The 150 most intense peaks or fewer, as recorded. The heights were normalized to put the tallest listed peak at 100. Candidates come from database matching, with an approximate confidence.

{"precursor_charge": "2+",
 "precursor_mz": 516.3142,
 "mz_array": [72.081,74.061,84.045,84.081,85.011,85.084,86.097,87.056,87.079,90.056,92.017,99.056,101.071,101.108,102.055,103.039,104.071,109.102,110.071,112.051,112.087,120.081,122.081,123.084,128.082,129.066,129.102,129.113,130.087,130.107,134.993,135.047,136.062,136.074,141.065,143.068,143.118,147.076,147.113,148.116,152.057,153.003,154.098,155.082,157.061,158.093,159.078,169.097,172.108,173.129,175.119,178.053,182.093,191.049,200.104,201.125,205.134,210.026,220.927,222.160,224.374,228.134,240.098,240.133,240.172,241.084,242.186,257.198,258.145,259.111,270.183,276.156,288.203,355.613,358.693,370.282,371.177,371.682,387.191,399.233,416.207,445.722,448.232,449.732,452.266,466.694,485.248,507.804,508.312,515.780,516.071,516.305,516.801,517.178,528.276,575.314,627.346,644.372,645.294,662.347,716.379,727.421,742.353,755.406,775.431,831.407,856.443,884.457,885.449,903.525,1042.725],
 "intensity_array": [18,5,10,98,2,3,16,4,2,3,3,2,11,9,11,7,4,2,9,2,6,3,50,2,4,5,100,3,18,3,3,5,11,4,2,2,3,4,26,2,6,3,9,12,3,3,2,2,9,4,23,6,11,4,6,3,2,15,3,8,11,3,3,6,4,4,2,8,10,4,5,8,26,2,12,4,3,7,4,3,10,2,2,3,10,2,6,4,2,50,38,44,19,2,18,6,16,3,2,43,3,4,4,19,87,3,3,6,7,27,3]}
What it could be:
1. KKLSSAELR: 99%
Modified residues: none
Formula: C44H82N14O14
Theoretical neutral mass: 1030.6135 Da
Error: +0.3 ppm
Share of listed intensity explained: 34%
Bonds covered: 6 of 8
Protein match: Elongation factor 3A (YEF3, P16521)
Taxon: Saccharomyces cerevisiae
Ions assigned: E-18 immonium at 84.045, K-17 immonium at 84.081, K-17 immonium isotope at 85.084, L/I immonium at 86.097, a1 at 101.108, E immonium at 102.055, R-17 immonium at 112.087, R immonium at 129.113, y1-17 at 158.093, y1 at 175.119, b2-17 at 240.172, b2 at 257.198, y2 at 288.203, b3 at 370.282, y3-18 at 399.233, y8^2 at 452.266, prec-17^2 at 507.804, y5 at 575.314, y6 at 662.347, y7 at 775.431, y8 at 903.525

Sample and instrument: The study's record names Chlamydomonas reinhardtii and Saccharomyces cerevisiae. The sample: material: cell lysate; medium: full medium with 2% glucose; extract: GFP-Trap co-immunoprecipitation, on-bead tryptic digest. Peptides were generated by digestion with trypsin. What were the spectra measured on? Q Exactive HF. Multiply charged fragments may be listed at their singly charged m/z, since the data were charge-deconvoluted.